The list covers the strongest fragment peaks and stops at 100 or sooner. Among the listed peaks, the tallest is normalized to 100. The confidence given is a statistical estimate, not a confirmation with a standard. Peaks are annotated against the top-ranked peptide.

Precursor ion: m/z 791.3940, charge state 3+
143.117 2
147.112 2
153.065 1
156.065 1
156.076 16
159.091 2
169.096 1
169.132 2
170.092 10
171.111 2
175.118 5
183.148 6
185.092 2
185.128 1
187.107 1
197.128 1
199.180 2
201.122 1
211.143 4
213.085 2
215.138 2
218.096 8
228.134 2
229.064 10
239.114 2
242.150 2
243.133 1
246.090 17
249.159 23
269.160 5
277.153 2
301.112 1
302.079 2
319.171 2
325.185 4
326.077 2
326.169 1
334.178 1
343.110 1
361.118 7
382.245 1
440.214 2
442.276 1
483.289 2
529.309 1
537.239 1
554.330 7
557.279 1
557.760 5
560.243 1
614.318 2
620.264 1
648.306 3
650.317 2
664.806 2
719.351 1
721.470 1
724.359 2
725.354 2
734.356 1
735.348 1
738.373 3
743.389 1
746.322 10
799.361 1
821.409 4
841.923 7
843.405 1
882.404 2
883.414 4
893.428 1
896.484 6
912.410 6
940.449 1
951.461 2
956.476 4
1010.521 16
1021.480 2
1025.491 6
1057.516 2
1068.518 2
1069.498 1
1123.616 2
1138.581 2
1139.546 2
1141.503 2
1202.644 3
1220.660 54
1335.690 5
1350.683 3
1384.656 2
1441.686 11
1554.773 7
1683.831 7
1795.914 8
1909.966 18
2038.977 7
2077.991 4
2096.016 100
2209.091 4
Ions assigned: y1 = 175.118, y6 = 746.322, y9^2+ = 557.760, y11^2+ = 664.806, y12 = 1441.686, y13 = 1554.773, y14^2+ = 841.923, y15 = 1795.914, y16 = 1909.966, y17 = 2038.977, y18 = 2096.016, y19 = 2209.091, b2 = 277.153, b3 = 334.178, y18-H2O = 2077.991, b5-NH3 = 560.243, a2 = 249.159, internal IG-CO = 143.117, internal IG = 171.111, internal PD-CO = 185.092, internal PD = 213.085, internal NL = 228.134, internal LQ = 242.150, internal GEN = 301.112
Plausible peptides:
#1 YIGENLQLLVDRPDGTYCFR (prob. 99%)
Modifications: none | Chemical formula: C106H162N28O32S | Precursor error: -1.2 ppm | Explained intensity: 43% | Bond coverage: 12 of 19 | Protein match: 60S ribosome subunit biogenesis protein NIP7 homolog (NIP7, Q9Y221) | Protein positions: 19-38 | Protein's organism: Homo sapiens | Stretches of unproven order: V10-D11, R12-D14, G15-F19

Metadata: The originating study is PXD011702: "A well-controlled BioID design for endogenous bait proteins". The sample was sourced from Homo sapiens. The sample: strain: HCT116; material: cells; treatment: doxorubicin and biotin; dose: doxorubicin 1 µM; biotin 50 µM; time: 24 h; medium: McCoy's 5A with dialyzed FBS; extract: streptavidin enrichment of biotinylated proteins. Proteolytic enzyme: trypsin. For these measurements the instrument was Q Exactive. The software merged each recognised isotope cluster into one peak at charge 1.